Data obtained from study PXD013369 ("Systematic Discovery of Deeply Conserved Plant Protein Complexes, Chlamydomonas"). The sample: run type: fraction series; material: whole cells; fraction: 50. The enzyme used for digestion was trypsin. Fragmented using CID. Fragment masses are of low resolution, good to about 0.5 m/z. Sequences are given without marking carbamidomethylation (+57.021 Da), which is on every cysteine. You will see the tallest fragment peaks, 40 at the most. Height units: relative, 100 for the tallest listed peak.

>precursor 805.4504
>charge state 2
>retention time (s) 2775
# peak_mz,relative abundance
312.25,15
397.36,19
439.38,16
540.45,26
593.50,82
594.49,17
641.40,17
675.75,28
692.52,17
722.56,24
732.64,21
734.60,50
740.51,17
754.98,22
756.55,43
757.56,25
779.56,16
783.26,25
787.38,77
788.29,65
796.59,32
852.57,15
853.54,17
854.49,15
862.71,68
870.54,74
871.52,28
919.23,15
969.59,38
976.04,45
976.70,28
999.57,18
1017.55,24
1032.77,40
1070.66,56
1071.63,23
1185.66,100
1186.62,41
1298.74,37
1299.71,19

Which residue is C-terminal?
Lysine [K].

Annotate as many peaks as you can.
{"y6": 756.55, "y7 +N": 870.54, "y8 +V": 969.59, "y9 +T": 1070.66, "y10 +D": 1185.66, "y11 +L": 1298.74, "y13^2 +PL": 754.98, "b3 +TPL": 312.25, "b5 +LD": 540.45, "b6 +T": 641.40, "b7 +V": 740.51, "b9 +NY": 1017.55, "b13^2": 732.64, "y7-H2O": 852.57, "y7-NH3": 853.54, "b9-H2O": 999.57, "y3 or a4": 397.36, "y5 or y10^2": 593.50, "p-H2O^2": 796.59, "y6 isotope": 757.56, "y7 isotope": 871.52, "y9 isotope": 1071.63, "y10 isotope": 1186.62, "y11 isotope": 1299.71}

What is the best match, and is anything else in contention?
TPLLDTVNYPVHLK (confidence 99%)

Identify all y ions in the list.
y6, y7, y8, y9, y10, y11 and y13.

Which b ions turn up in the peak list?
b3, b5, b6, b7, b9 and b13.